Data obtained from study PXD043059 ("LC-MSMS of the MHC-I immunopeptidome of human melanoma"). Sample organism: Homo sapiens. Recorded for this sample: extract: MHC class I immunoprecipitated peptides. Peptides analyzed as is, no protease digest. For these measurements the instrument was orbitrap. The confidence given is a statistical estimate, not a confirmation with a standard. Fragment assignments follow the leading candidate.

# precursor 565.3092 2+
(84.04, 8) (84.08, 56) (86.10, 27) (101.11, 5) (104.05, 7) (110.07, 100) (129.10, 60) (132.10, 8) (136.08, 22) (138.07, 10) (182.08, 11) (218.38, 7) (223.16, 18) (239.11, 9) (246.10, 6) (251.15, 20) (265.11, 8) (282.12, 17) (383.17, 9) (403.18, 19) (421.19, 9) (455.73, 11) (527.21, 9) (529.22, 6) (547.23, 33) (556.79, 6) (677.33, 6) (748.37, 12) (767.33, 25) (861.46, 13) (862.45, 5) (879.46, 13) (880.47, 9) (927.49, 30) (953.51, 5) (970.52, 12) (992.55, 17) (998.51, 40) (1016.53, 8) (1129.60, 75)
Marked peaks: 132.10: y(1), 879.46: y(7), 992.55: y(8), 251.15: b(2), 927.49: b(7), 998.51: b(8), 861.46: y(7)-H2O, 862.45: y(7)-NH3, 455.73: b(7)-NH3^2+, 223.16: a(2), 970.52: a(8), 556.79: parent-NH3^2+, 84.08: K-NH3 immonium, 86.10: L/I immonium, 101.11: K immonium, 110.07: H immonium, 136.08: Y immonium
Candidate sequences:
1. HLRKYNDAL, confident
Modified residues: none | Formula: C50H80N16O14 | Theoretical neutral mass: 1128.6040 Da | Error: -0.1 ppm | Share of listed intensity explained: 52% | Cleavages seen: 4 of 8 | Taxon: Homo sapiens | Precursor neutral mass: 1128.604 Da